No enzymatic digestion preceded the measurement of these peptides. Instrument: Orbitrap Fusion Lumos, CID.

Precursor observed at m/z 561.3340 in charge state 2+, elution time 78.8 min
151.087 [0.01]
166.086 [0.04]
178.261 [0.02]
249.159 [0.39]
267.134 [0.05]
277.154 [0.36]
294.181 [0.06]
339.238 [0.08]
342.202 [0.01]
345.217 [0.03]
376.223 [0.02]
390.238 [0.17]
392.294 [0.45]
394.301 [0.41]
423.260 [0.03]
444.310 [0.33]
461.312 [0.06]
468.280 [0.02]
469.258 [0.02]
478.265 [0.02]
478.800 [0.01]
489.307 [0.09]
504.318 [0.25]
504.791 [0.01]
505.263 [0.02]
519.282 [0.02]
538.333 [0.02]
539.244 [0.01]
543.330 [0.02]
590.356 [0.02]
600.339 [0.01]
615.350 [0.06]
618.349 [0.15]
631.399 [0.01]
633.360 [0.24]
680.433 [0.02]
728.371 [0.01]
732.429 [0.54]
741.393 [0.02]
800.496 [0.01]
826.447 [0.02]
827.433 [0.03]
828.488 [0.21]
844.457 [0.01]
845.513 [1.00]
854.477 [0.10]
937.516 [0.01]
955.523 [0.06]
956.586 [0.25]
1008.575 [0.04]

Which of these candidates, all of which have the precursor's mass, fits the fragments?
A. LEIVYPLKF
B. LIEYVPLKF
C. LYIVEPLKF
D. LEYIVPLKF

C, sequence LYIVEPLKF. In terms of matched b and y ions, the counts are 9 for A, 10 for B, 15 for C and 10 for D.

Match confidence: confident
Annotated peaks:
166.086  y1
294.181  y2
504.318  y4
633.360  y5
732.429  y6
845.513  y7
423.260  y7(2+)
1008.575  y8
504.791  y8(2+)
277.154  b2
390.238  b3
489.307  b4
618.349  b5
828.488  b7
956.586  b8
615.350  y5-H2O
600.339  b5-H2O
249.159  a2
461.312  a4
590.356  a5
800.496  a7
339.238  internal-PLK
342.202  internal-IVE
468.280  internal-EPLK
505.263  internal-YIVE
Probably mixed in: IYVHDLLTF, charge 2, m/z 560.81; its peaks: y2 267.134, b3 376.223, b6 741.393, y7 844.457, b7 854.477, b8 955.523